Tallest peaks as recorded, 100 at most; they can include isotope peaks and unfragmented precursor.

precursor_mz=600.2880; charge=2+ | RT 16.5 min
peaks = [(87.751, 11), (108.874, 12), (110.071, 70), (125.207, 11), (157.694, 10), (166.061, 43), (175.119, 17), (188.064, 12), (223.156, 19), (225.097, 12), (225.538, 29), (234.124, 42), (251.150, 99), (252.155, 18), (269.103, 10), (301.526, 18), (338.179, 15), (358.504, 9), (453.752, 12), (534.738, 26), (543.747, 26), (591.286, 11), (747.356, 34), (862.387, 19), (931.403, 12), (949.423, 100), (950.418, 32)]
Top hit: LHSDAATEAER
Estimated confidence: 0.99
PTMs: none
Calculated mass: 1198.5578 Da
Mass error: +3.0 ppm
Bond coverage: 5 of 10
Observed mass: 1198.561 Da
Order taken from the database: A5-E10
Identified fragments: H immonium at 110.071; y1 at 175.119; a2 at 223.156; int(HS) at 225.097; b2 at 251.150; b2 iso1 at 252.155; b3 at 338.179; y10-H2O^2 at 534.738; y10^2 at 543.747; precursor-H2O^2 at 591.286; y7 at 747.356; y8 at 862.387; y9-H2O at 931.403; y9 at 949.423; y9 iso1 at 950.418

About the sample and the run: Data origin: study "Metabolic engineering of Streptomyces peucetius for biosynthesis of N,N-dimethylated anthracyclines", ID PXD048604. Origin (species): Streptomyces peucetius subsp. caesius. Protease used: trypsin. Instrument: Q Exactive HF, HCD.